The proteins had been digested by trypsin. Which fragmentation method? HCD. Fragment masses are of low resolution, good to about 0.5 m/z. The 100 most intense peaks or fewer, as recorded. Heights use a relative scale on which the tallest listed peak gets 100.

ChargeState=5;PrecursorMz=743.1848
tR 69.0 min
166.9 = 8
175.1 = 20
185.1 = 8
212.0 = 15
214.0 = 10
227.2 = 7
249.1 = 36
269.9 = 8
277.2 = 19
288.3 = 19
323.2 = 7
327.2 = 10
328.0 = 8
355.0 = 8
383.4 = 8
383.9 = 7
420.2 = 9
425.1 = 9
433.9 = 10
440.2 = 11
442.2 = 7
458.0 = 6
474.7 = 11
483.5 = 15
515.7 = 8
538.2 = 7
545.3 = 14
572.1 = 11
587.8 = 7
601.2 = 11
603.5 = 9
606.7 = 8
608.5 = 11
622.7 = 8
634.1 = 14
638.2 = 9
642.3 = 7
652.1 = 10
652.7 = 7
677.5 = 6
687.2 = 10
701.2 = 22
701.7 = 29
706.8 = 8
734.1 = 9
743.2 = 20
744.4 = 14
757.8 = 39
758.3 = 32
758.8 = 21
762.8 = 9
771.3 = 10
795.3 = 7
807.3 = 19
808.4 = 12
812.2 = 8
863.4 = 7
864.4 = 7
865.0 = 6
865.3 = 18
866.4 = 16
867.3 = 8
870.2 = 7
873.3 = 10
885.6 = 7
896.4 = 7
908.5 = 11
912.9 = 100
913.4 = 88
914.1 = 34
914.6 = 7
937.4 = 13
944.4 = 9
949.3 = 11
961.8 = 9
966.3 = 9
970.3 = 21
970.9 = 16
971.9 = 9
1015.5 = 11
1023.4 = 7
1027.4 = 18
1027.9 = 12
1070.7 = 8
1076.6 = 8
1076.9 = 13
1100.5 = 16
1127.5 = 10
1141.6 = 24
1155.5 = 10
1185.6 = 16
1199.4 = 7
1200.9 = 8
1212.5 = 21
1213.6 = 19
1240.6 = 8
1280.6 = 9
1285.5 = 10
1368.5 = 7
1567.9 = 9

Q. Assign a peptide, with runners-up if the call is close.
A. LYLVRPEQAAAC(cam)STVLDPNVLVTC(cam)NRPEQEIR (prob. 0.99)

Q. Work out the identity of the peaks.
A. 912.9 (y15²⁺) | 757.8 (y12²⁺) | 249.1 (a2) | 1141.6 (b10) | 970.3 (y16²⁺) | 1212.5 (b11) | 175.1 (y1) | 1213.6 (b11 13C) | 288.3 (y2) | 277.2 (b2) | 1027.4 (y17²⁺) | 545.3 (y4) | 1076.9 (y18²⁺) | 601.2 (y9²⁺) | 1285.5 (y10-NH3) | 771.3 (y6) | 1127.5 (y19²⁺) | 944.4 (b17²⁺) | 1070.7 (b9) | 323.2 (b5²⁺)

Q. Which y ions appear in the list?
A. y1, y2, y4, y6, y9, y12, y15, y16, y17, y18 and y19.

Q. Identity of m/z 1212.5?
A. You are looking at b11 at m/z 1212.5, which corresponds to the first 11 residues (LYLVRPEQAAA), charge 1+.

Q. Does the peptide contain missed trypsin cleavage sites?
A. The peptide contains none.

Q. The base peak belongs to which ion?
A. Ion y15²⁺ is the peak at m/z 912.9: the last 15 residues (PNVLVTCNRPEQEIR), charge 2+.